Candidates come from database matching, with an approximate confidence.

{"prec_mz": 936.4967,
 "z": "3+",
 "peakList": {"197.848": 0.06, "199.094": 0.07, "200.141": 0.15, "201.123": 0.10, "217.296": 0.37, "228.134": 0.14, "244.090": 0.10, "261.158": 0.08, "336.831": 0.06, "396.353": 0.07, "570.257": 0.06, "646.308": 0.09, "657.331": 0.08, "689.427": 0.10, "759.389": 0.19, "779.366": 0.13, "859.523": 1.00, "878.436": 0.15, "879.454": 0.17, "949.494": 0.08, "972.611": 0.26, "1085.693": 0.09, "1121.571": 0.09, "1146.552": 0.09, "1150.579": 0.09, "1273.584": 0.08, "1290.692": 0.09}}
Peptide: DVSSSGILGEAEVSYEVILGLQTSILK
Probability: 60%
Runners-up: another sequence or form - 40%
Precursor neutral mass: 2806.468 Da
Fragment annotation: internal-SI at 201.123, b(7) at 646.308, y(6) at 689.427, b(8) at 759.389, y(8) at 859.523, y(9) at 972.611, y(10) at 1085.693

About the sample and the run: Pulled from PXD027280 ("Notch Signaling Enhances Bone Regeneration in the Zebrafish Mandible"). The sample was taken from Danio rerio. Sample conditions: material: regenerating mandible tissue. Enzymatic digestion was performed using trypsin. Tandem mass spectra were obtained on Q Exactive HF. Multiply charged fragments may be listed at their singly charged m/z, since the data were charge-deconvoluted.